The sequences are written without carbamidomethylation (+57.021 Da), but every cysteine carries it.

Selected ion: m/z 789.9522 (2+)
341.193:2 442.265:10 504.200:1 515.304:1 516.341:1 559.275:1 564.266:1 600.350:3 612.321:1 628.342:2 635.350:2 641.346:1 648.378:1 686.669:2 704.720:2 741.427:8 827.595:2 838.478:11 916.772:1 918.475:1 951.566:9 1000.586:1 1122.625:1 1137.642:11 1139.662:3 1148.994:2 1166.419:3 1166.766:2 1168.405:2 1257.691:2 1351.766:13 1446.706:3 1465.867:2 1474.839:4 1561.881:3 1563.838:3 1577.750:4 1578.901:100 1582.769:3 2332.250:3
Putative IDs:
- NLK(hib)WIGLDLVHGK (0.90)
Monoisotopic mass: 1577.8930 Da
Precursor mass error: -2.0 ppm
Matched intensity: 77%
Backbone bonds with an ion: 6 of 12
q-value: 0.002
Protein: T-complex protein 1 subunit alpha (Tcp1, P11983)
Location: 482-494
Protein's organism: Mus musculus
Precursor neutral mass: 1577.890 Da
Identified fragments:
1578.90 p
1351.77 y11
838.48 y8
1137.64 y10
442.27 b3
951.57 y9
741.43 b5
600.35 a4
1139.66 b9
341.19 y3
628.34 b4
1122.63 b9-NH3

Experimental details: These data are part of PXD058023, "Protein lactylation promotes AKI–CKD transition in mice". Sample organism: Mus musculus. Experimental condition: material: kidney. Digestion: trypsin. Instrument used: timsTOF Pro. The software merged each recognised isotope cluster into one peak at charge 1.